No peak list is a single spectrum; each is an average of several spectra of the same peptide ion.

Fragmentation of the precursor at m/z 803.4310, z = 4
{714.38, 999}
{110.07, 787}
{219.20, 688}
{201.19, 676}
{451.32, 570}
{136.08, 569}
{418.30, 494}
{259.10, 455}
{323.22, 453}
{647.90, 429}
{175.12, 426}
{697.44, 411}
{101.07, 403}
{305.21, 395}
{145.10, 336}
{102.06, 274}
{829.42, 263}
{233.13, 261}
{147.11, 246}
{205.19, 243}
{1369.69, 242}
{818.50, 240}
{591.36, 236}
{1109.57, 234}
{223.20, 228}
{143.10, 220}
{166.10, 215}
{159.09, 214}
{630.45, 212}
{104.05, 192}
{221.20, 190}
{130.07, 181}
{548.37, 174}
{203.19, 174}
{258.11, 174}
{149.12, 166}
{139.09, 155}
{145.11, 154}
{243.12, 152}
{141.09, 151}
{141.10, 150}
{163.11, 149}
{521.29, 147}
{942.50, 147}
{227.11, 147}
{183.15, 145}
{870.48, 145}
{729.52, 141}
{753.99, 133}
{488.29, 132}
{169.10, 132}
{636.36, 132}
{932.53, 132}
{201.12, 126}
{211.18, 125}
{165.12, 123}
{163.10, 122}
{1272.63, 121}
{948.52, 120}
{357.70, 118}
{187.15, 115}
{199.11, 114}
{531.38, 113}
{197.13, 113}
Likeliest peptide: (+304.21)-TDLDK(+304.21)LVIEMETNGTIDPEEAIR, probability 0.99
PTMs: an iTRAQ 8-plex tag on the N-terminus and an iTRAQ 8-plex tag on K5
Calculated mass: 3209.6951 Da
Bond coverage: 11 of 22
Protein: DNA-directed RNA polymerase subunit alpha (rpoA, P0A7Z4)
Species: Escherichia coli
Interpreted peaks: 102.06 E immonium, 104.05 M immonium, 175.12 y_1, 305.21 whole tag, 357.70 y_6++, 488.29 y_4, 521.29 b_2, 591.36 b_5++, 647.90 b_6++, 697.44 b_7++, 714.38 y_6, 753.99 b_8++, 818.50 b_9++, 829.42 y_7, 942.50 y_8

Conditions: Sampled organism(s): Escherichia coli. Fragmentation = HCD.